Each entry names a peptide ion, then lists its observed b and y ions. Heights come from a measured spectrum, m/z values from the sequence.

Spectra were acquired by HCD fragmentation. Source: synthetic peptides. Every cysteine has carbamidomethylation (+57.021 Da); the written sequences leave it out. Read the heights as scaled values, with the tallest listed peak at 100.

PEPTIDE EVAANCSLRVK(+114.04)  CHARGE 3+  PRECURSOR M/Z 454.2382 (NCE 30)
131.08, 3% y1(2+)
229.12, 24% b2
261.16, 42% y1
300.16, 6% b3
315.21, 1% y4(2+)
358.72, 3% y5(2+)
360.22, 27% y2
371.19, 2% b4
438.74, 47% y6(2+)
485.24, 3% b5
495.76, 20% y7(2+)
516.33, 39% y3
531.28, 9% y8(2+)
566.80, 8% y9(2+)
616.33, 5% y10(2+)
629.41, 49% y4
716.44, 100% y5
876.47, 53% y6
990.51, 15% y7
1001.48, 4% b9
1061.55, 2% y8

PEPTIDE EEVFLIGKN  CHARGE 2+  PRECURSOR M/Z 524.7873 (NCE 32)
259.09, 100% b2
261.16, 24% y2
318.18, 44% y3
358.16, 46% b3
431.26, 37% y4
544.35, 29% y5
691.41, 61% y6
790.48, 23% y7

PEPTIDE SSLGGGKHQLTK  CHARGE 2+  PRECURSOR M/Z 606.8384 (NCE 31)
147.11, 49% y1
175.07, 26% b2
248.16, 42% y2
288.16, 3% b3
345.18, 6% b4
361.24, 19% y3
406.24, 3% y7(2+)
426.72, 13% b9(2+)
434.75, 9% y8(2+)
463.26, 65% y9(2+)
483.26, 8% b10(2+)
489.30, 15% y4
519.81, 100% y10(2+)
533.79, 13% b11(2+)
563.32, 35% y11(2+)
587.31, 7% b7
626.36, 29% y5
754.46, 6% y6
811.48, 14% y7
852.43, 17% b9
868.50, 29% y8
925.52, 96% y9
965.52, 30% b10
1038.61, 18% y10

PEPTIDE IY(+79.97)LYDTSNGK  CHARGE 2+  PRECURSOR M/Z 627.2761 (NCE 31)
147.11, 5% y1
204.13, 9% y2
318.18, 9% y3
357.12, 100% b2
405.21, 11% y4
470.21, 30% b3
506.26, 25% y5
621.28, 28% y6
633.27, 4% b4
748.30, 5% b5
784.35, 40% y7
849.34, 1% b6
897.43, 60% y8
1140.46, 34% y9

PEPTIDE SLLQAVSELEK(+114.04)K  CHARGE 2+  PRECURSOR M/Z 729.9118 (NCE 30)
147.11, 12% y1
201.12, 62% b2
314.21, 24% b3
389.25, 33% y2
442.27, 13% b4
513.30, 22% b5
518.29, 18% y3
573.31, 7% y9(2+)
629.85, 13% y10(2+)
631.38, 21% y4
686.40, 1% y11(2+)
760.42, 16% y5
828.45, 2% b8
847.45, 100% y6
946.52, 63% y7
1017.56, 87% y8
1145.62, 30% y9
1258.70, 9% y10

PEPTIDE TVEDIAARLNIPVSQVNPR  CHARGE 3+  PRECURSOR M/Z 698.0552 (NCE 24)
201.12, 40% b2
272.17, 4% y2
330.17, 7% b3
350.69, 2% y6(2+)
386.21, 5% y3
428.73, 4% b8(2+)
445.19, 10% b4
448.75, 100% y8(2+)
485.28, 8% y4
505.29, 6% y9(2+)
542.29, 34% b10(2+)
558.28, 5% b5
598.84, 24% b11(2+)
613.34, 4% y5
629.31, 2% b6
647.36, 3% b12(2+)
696.90, 5% b13(2+)
700.37, 17% y6
732.43, 10% y13(2+)
767.94, 25% y14(2+)
799.44, 5% y7
824.49, 8% y15(2+)
856.45, 2% b8
882.00, 16% y16(2+)
896.49, 50% y8
946.52, 59% y17(2+)
969.54, 2% b9
1083.58, 11% b10
1196.66, 21% b11

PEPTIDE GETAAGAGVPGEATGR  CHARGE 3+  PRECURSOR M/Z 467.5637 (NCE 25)
187.07, 9% b2
288.12, 5% b3
344.17, 100% y7(2+)
359.16, 2% b4
404.23, 7% y4
430.19, 3% b5
487.21, 1% b6
533.27, 5% y5
558.25, 2% b7
590.29, 15% y6
615.27, 12% b8
687.34, 58% y7
714.34, 4% b9
843.43, 2% y9

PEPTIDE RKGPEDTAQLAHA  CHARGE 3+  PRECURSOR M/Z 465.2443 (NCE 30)
227.11, 100% y2
284.66, 19% b5(2+)
285.20, 13% b2
298.15, 47% y3
342.18, 68% b6(2+)
392.70, 21% b7(2+)
411.24, 54% y4
428.22, 24% b8(2+)
492.25, 50% b9(2+)
539.29, 48% y5
548.79, 31% b10(2+)
568.32, 37% b5
584.31, 18% b11(2+)
610.33, 49% y6
683.35, 32% b6
711.38, 18% y7
855.43, 19% b8
983.49, 11% b9

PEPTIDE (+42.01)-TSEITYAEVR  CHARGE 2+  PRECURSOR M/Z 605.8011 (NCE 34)
175.12, 43% y1
274.19, 28% y2
360.14, 27% b3
403.23, 10% y3
473.22, 5% b4
474.27, 24% y4
574.27, 3% b5
637.33, 38% y5
738.38, 100% y6
851.46, 39% y7
980.50, 7% y8

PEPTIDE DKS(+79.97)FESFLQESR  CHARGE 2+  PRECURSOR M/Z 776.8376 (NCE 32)
175.12, 19% y1
244.13, 98% b2
262.15, 29% y2
391.19, 21% y3
519.25, 31% y4
632.34, 35% y5
779.40, 34% y6
866.44, 100% y7
995.48, 69% y8
1142.55, 84% y9
1309.55, 21% y10

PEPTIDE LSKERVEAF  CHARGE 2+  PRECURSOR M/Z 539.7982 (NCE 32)
166.09, 66% y1
201.12, 23% b2
237.12, 30% y2
307.68, 5% b5(2+)
329.22, 2% b3
366.17, 2% y3
421.74, 32% b7(2+)
439.74, 66% y7(2+)
457.26, 41% b8(2+)
458.26, 5% b4
483.26, 100% y8(2+)
614.36, 10% b5
621.34, 24% y5
750.38, 85% y6
842.47, 42% b7
878.47, 83% y7
913.51, 30% b8
965.51, 97% y8

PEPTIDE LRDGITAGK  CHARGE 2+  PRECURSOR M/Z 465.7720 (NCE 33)
147.11, 83% y1
204.13, 100% y2
270.19, 8% b2
275.17, 37% y3
328.69, 8% b6(2+)
364.21, 2% b7(2+)
376.22, 16% y4
385.22, 11% b3
392.72, 2% b8(2+)
409.23, 3% y8(2+)
442.24, 11% b4
546.32, 6% y6
555.32, 39% b5
656.37, 54% b6
661.35, 12% y7
727.41, 47% b7
784.43, 60% b8

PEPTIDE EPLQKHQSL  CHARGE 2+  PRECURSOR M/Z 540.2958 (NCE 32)
110.07, 11% imm(H)
132.10, 39% y1
219.13, 58% y2
227.10, 10% b2
347.19, 25% y3
370.71, 18% y6(2+)
427.25, 36% y7(2+)
431.23, 11% b7(2+)
468.25, 5% b4
474.75, 100% b8(2+)
475.77, 91% y8(2+)
484.25, 91% y4
612.35, 98% y5
733.40, 6% b6
740.40, 60% y6
853.49, 52% y7
861.46, 4% b7
948.49, 11% b8
950.54, 5% y8